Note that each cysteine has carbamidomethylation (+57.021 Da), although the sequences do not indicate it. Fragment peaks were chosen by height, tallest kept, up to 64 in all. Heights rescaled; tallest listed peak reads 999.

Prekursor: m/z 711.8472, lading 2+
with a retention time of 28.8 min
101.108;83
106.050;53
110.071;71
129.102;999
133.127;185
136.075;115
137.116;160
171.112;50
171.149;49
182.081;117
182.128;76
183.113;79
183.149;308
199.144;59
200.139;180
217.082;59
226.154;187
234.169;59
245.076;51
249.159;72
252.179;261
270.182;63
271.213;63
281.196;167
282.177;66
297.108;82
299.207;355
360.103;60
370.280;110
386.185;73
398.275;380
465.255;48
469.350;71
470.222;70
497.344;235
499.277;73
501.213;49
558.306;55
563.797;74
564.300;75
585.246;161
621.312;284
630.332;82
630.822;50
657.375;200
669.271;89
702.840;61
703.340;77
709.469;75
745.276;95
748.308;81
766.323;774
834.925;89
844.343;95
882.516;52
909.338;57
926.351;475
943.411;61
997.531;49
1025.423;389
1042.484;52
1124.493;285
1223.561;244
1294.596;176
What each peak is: 182.081 is y1 +Y; 297.108 is y2 +D; 669.271 is y5 +KDE; 766.323 is y6 +P; 926.351 is y7 +C; 1025.423 is y8 +V; 1124.493 is y9 +V; 1223.561 is y10 +V; 1294.596 is y11 +A; 200.139 is b2 +KA; 299.207 is b3 +V; 398.275 is b4 +V; 497.344 is b5 +V; 657.375 is b6 +C; 882.516 is b8 +PK; 499.277 is b9(2+) +D; 563.797 is b10(2+) +E; 621.312 is b11(2+) +D; 748.308 is y6-H2O; 182.128 is b2-H2O; 183.113 is b2-NH3; 281.196 is b3-H2O; 282.177 is b3-NH3; 101.108 is a1; 271.213 is a3; 370.280 is a4; 469.350 is a5; 702.840 is parent-H2O(2+); 703.340 is parent-NH3(2+); 171.112 is internal AV; 171.149 is internal VV-CO; 199.144 is internal VV; 217.082 is internal DE-CO; 226.154 is internal PK; 245.076 is internal DE; 270.182 is internal AVV; 360.103 is internal DED; 386.185 is internal CPK; 470.222 is internal PKDE; 501.213 is internal CPKD; 585.246 is internal PKDED; 136.075 is Imm-Y; 564.300 is b10(2+) M+1
Suggested sequence: KAVVVCPKDEDY, 99%
Modified residues: only the fixed ones | Monoisotopic mass: 1421.6861 Da | Mass error: -4.4 ppm | Intensity explained: 69% | Source protein: Heterogeneous nuclear ribonucleoprotein U (HNRNPU, Q00839) | Taxon: Homo sapiens | Neutral mass: 1421.680 Da

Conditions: The sample is from Homo sapiens. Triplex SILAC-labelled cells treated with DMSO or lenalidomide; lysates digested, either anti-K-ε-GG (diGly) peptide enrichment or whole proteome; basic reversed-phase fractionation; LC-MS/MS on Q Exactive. Recorded for this sample: extract: whole proteome; method: triplex SILAC (light/medium/heavy), basic reversed-phase fractionation, Q Exactive; silac mix: light lenalidomide 1 uM, medium lenalidomide 10 uM, heavy DMSO; fraction: 09. Fragmentation: HCD.